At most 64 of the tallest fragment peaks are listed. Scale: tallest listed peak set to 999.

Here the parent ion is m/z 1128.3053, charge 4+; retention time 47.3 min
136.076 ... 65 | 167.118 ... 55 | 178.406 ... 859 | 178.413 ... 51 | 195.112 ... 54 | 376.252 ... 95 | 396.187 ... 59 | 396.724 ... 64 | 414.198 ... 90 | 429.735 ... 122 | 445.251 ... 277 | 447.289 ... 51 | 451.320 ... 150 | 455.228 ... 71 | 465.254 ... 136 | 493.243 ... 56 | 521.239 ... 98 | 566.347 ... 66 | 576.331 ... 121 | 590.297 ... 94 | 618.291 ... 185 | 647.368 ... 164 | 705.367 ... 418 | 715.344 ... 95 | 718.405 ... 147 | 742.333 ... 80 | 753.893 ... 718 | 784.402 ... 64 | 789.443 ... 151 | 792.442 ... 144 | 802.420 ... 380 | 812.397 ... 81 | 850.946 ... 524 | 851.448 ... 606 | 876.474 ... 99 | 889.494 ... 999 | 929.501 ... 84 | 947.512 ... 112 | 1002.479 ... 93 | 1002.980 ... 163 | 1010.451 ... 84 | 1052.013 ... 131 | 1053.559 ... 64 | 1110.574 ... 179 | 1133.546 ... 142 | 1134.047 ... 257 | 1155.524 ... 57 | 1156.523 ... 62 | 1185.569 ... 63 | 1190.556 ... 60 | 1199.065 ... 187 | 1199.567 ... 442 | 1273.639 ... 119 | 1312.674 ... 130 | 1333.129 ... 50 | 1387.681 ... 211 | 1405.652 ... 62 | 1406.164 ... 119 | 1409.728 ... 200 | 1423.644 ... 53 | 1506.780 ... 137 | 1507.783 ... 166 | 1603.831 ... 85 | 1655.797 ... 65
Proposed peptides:
1. (tmtpro)-AAEAAASAYYNPGNPHNVYMPTSQPPPPPYYPPEDK(tmtpro) (0.99)
Modifications: a TMTpro tag on the N-terminus and a TMTpro tag on K36 | Elemental formula: C194[13C]14H299N45[15N]4O61S | Theoretical neutral mass: 4509.1873 Da | Precursor error: +1.1 ppm | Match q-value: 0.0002 | From protein: WW domain-binding protein 2 (WBP2, Q969T9) | Location: 223-258 | Measured neutral mass: 4509.192 Da
Interpreted peaks: 889.494 -> y5, 753.893 -> y10²⁺, 851.448 -> y12²⁺ iso1, 850.946 -> y12²⁺, 1199.567 -> b20²⁺ iso1, 705.367 -> y9²⁺, 802.420 -> y11²⁺, 445.251 -> y5²⁺, 1134.047 -> b19²⁺ iso1, 1387.681 -> b11, 1409.728 -> y9, 1199.065 -> b20²⁺, 618.291 -> internal-PPPYY, 1110.574 -> b9, 1507.783 -> y10 iso1, 647.368 -> b4, 1002.980 -> b17²⁺ iso1, 789.443 -> b6, 451.320 -> y1, 718.405 -> b5, 792.442 -> y4, 1133.546 -> b19²⁺, 1506.780 -> y10, 1052.013 -> b18²⁺, 1312.674 -> y8, 576.331 -> b3, 1406.164 -> b24²⁺ iso1, 1273.639 -> b10, 947.512 -> b8, 876.474 -> b7, 521.239 -> internal-PPYY, 715.344 -> internal-PPPPYY, 376.252 -> b1, 1002.479 -> b17²⁺, 414.198 -> internal-PTSQ, 1603.831 -> y11, 929.501 -> b8-H2O, 742.333 -> internal-PHNVYM, 455.228 -> internal-PPPY, 566.347 -> y2, 1655.797 -> b14, 136.076 -> imm Y, 396.724 -> y4²⁺, 1405.652 -> b24²⁺, 1190.556 -> b20-NH3²⁺, 167.118 -> internal-PP-CO, 195.112 -> internal-PP, 447.289 -> b2, 1333.129 -> b23-NH3²⁺

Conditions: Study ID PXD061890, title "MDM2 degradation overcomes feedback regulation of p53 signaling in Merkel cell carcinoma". organism=Homo sapiens. Proteins were proteolysed with trypsin. Note that the data were acquired on Orbitrap Fusion Lumos with HCD fragmentation.